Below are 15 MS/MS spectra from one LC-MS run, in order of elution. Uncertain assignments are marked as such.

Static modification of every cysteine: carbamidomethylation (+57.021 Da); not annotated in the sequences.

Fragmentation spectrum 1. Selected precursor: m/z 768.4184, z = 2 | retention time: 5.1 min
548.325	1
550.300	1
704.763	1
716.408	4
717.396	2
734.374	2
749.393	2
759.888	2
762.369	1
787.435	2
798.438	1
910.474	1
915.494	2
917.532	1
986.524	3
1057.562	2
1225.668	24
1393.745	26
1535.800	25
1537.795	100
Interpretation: AAPAPAAAQAPAQTTAK, 0.90
Formula: C66H110N20O22 | Share of listed intensity explained: 33%
Peak assignments: 550.300 = b7 | 716.408 = y7 | 749.393 = b9 | 759.888 = parent-NH3++ | 787.435 = y8 | 915.494 = y9 | 986.524 = y10 | 1057.562 = y11 | 1225.668 = y13 | 1393.745 = y15

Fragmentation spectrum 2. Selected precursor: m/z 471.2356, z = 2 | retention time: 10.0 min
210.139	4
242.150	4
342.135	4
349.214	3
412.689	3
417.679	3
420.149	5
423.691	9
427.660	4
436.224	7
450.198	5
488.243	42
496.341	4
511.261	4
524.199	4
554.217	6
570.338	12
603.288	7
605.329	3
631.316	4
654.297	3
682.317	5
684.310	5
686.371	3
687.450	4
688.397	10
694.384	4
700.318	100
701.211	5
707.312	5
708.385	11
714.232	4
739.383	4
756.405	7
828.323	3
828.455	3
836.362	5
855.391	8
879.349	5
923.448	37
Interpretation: QIPDPEDK, 0.55
Peak assignments: 242.150 = b2 | 436.224 = b4-H2O | 488.243 = y4 | 682.317 = y6-H2O | 700.318 = y6

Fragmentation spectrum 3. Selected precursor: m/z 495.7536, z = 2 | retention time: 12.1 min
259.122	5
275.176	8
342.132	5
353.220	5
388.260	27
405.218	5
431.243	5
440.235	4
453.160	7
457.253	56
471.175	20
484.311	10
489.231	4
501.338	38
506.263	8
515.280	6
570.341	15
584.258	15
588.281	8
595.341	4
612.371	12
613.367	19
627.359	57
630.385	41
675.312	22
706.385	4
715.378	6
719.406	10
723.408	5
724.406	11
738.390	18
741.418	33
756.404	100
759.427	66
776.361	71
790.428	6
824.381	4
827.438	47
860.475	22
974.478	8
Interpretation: YAEGLPNAR, 0.99
Formula: C43H67N13O14 | Share of listed intensity explained: 36%
Peak assignments: 405.218 = y8-H2O++ | 457.253 = y4 | 570.341 = y5 | 627.359 = y6 | 738.390 = y7-H2O | 756.404 = y7 | 827.438 = y8

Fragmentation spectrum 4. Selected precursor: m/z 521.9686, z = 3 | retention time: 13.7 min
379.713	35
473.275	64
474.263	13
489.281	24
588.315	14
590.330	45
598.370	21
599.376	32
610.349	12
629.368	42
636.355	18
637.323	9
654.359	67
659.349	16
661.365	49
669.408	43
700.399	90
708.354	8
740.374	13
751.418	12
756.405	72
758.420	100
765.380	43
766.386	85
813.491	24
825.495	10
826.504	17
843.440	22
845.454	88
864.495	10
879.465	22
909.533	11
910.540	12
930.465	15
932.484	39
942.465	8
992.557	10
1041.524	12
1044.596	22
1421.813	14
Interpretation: AAAKPNTPLAGVPGTAK, 0.90
Formula: C69H118N20O21 | Share of listed intensity explained: 29%
Peak assignments: 473.275 = y5 | 629.368 = y7 | 636.355 = b7-H2O | 637.323 = b7-NH3 | 654.359 = b7 | 700.399 = y8 | 751.418 = b8 | 813.491 = y9 | 864.495 = b9 | 910.540 = y10 | 992.557 = b11 | 1421.813 = y15

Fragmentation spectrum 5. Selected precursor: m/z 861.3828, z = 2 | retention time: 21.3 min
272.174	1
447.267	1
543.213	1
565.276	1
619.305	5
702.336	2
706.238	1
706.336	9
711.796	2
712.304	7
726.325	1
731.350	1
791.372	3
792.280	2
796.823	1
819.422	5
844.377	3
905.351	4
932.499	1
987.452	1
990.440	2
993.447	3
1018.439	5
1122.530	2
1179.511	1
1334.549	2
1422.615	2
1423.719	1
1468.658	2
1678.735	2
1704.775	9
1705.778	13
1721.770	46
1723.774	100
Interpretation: WLNEGEMASADGSGAAR, 0.90
Formula: C70H108N22O27S | Share of listed intensity explained: 29%
Peak assignments: 272.174 = a2 | 711.796 = y15++ | 712.304 = b6-NH3 | 791.372 = y9 | 990.440 = a9 | 993.447 = y11 | 1018.439 = b9 | 1179.511 = y13 | 1422.615 = y15 | 1721.770 = parent

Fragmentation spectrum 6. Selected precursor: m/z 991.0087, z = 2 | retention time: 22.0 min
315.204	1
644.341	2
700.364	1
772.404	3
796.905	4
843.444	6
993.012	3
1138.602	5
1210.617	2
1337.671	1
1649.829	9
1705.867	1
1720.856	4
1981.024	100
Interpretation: FLAGPSAGAAPAAGAAAGDAAPAK, 0.90
Formula: C87H137N25O28 | Share of listed intensity explained: 97%
Peak assignments: 315.204 = y3 | 644.341 = b7 | 700.364 = y8 | 772.404 = b9 | 796.905 = y20++ | 843.444 = b10 | 1138.602 = y14 | 1210.617 = b15 | 1337.671 = y17 | 1649.829 = y21 | 1720.856 = y22 | 1981.024 = parent

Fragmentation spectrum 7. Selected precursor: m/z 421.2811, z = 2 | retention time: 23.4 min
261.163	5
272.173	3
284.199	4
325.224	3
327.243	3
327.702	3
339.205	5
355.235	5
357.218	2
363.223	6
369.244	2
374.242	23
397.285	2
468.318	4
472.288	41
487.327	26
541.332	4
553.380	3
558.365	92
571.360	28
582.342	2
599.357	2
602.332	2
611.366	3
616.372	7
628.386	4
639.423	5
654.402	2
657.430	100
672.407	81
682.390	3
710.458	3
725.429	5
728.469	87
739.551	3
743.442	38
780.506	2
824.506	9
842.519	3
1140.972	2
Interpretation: LAVAILNK, 0.99
Formula: C39H72N10O10 | Share of listed intensity explained: 56%
Peak assignments: 284.199 = b3 | 327.243 = a4 | 355.235 = b4 | 357.218 = y3-NH3 | 374.242 = y3 | 397.285 = int(VAIL) | 468.318 = b5 | 487.327 = y4 | 541.332 = y5-NH3 | 558.365 = y5 | 657.430 = y6 | 728.469 = y7
Further peaks fit a co-eluting peptide: VATVSLPR (2+), giving 272.173 = y2 | 472.288 = y4 | 571.360 = y5 | 672.407 = y6 | 743.442 = y7

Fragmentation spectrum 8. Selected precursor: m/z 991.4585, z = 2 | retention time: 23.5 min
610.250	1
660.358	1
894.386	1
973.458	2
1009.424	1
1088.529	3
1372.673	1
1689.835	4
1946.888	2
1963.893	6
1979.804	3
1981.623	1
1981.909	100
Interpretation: YEESTGNLDQNAAEALEK, 0.60
Peak assignments: 660.358 = y6 | 894.386 = b8 | 1088.529 = y10 | 1372.673 = y13 | 1981.909 = parent

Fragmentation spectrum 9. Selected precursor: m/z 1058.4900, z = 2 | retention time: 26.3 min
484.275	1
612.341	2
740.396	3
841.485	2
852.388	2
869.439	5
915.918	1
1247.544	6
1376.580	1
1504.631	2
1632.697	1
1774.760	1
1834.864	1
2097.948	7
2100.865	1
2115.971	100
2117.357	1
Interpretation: IDLAAQQEPDDDDDEVSIK, 0.90
Formula: C87H138N22O39 | Share of listed intensity explained: 89%
Peak assignments: 484.275 = b5 | 612.341 = b6 | 740.396 = b7 | 869.439 = b8 | 1247.544 = y11 | 1376.580 = y12 | 1504.631 = y13 | 1632.697 = y14 | 1774.760 = y16 | 2115.971 = parent

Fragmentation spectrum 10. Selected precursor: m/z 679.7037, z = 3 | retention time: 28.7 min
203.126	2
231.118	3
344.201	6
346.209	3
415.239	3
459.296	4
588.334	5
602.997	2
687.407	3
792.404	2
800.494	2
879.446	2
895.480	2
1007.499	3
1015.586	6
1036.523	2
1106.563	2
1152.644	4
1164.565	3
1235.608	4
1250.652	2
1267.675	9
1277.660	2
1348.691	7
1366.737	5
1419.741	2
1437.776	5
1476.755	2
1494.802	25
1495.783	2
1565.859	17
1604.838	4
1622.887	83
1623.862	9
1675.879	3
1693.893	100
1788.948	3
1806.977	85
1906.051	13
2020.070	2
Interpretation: MVIAGAGAVDHSQLVELAQK, 0.99
Formula: C88H149N25O28S | Share of listed intensity explained: 68%
Peak assignments: 203.126 = a2 | 231.118 = b2 | 344.201 = b3 | 346.209 = y3 | 415.239 = b4 | 459.296 = y4 | 588.334 = y5 | 602.997 = y18+++ | 687.407 = y6 | 800.494 = y7 | 895.480 = y18-NH3++ | 1015.586 = y9 | 1152.644 = y10 | 1250.652 = y11-NH3 | 1267.675 = y11 | 1366.737 = y12 | 1437.776 = y13 | 1494.802 = y14 | 1604.838 = y16-H2O | 1675.879 = y17-H2O | 1693.893 = y17 | 1788.948 = y18-H2O | 1806.977 = y18 | 1906.051 = y19

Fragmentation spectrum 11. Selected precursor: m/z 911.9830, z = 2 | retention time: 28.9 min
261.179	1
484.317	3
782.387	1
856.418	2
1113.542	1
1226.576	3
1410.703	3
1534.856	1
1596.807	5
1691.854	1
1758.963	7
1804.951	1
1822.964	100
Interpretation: LLSVAINGM[+15.9949]FDKEELK, 0.90
Formula: C81H135N19O26S | Share of listed intensity explained: 89%
Peak assignments: 484.317 = b5 | 782.387 = b14++ | 1226.576 = y10 | 1410.703 = y12 | 1596.807 = y14 | 1822.964 = parent

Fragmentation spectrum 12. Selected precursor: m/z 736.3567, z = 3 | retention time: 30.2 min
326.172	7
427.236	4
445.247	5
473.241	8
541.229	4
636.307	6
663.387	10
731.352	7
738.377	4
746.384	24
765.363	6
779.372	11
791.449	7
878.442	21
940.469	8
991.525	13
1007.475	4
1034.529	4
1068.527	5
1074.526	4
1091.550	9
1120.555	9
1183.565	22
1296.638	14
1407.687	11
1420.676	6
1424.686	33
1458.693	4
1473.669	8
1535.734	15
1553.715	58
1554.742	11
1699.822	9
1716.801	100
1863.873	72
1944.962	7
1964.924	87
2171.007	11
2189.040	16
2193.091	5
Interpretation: ELTFYEQIDQGHPWTNTK, 0.99
Formula: C100H143N25O32 | Share of listed intensity explained: 63%
Peak assignments: 326.172 = b3-H2O | 445.247 = y4-H2O | 473.241 = b4-H2O | 541.229 = int(TFYE) | 636.307 = b5-H2O | 746.384 = y6 | 940.469 = y8 | 1007.475 = b8-NH3 | 1068.527 = y9 | 1183.565 = y10 | 1296.638 = y11 | 1407.687 = y12-NH3 | 1424.686 = y12 | 1535.734 = y13-H2O | 1716.801 = y14 | 1863.873 = y15 | 1964.924 = y16

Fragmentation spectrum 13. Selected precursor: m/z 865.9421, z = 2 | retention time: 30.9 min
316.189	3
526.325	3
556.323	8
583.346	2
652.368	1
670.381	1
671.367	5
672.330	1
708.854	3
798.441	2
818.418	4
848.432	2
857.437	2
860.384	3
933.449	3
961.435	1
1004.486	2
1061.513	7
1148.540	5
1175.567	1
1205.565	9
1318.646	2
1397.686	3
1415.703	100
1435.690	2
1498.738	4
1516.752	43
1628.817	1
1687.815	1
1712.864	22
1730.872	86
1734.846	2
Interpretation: TLTPIGSGADFDPNGLR, 0.99
Formula: C75H119N21O26 | Share of listed intensity explained: 87%
Peak assignments: 316.189 = b3 | 526.325 = b5 | 556.323 = y5 | 583.346 = b6 | 652.368 = b7-H2O | 670.381 = b7 | 798.441 = b9 | 818.418 = y7 | 857.437 = parent-NH3++ | 933.449 = y8 | 1004.486 = y9 | 1061.513 = y10 | 1148.540 = y11 | 1175.567 = b12 | 1205.565 = y12 | 1318.646 = y13 | 1397.686 = y14-H2O | 1415.703 = y14 | 1498.738 = y15-H2O | 1516.752 = y15 | 1730.872 = parent

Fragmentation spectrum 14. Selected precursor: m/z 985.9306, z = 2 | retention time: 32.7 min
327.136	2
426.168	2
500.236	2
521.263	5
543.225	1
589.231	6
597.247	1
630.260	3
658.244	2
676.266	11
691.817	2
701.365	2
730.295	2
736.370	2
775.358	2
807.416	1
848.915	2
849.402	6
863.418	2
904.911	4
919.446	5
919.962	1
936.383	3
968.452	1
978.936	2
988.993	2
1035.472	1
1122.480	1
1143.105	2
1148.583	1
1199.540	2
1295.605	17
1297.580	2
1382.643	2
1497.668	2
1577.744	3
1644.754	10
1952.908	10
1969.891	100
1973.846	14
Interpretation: YYFDSPYWDNVSTDAK, 0.90
Formula: C92H119N19O30 | Share of listed intensity explained: 30%
Peak assignments: 327.136 = b2 | 426.168 = int(YFD) | 521.263 = y5 | 589.231 = b4 | 658.244 = b5-H2O | 676.266 = b5 | 691.817 = y12++ | 849.402 = y8 | 936.383 = b7 | 1035.472 = y9 | 1122.480 = b8 | 1295.605 = y11 | 1382.643 = y12 | 1497.668 = y13 | 1644.754 = y14

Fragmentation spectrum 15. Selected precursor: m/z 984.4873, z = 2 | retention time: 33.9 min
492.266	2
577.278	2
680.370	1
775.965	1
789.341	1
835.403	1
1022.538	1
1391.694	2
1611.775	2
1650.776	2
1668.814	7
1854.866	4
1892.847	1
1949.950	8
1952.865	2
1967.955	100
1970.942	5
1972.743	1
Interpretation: IWGYGPDGTGANVFVDATK, 0.90
Formula: C90H130N22O28 | Share of listed intensity explained: 84%
Peak assignments: 577.278 = b5 | 680.370 = y6 | 789.341 = b7 | 1391.694 = y14 | 1611.775 = y16 | 1650.776 = y17-H2O | 1668.814 = y17 | 1854.866 = y18 | 1967.955 = parent

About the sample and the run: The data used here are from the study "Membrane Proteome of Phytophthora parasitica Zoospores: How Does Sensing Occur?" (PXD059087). Sample: Phytophthora nicotianae. Sample conditions: material: zoospore flagella membrane fraction; time: zoospore stage; medium: V8 liquid medium, then 2% water agar for 7 days, zoospores released in water; extract: membrane-enriched (Mem-PER), SDS-PAGE gel band in-gel tryptic digest. Digestion: trypsin. Spectra were acquired on timsTOF Pro.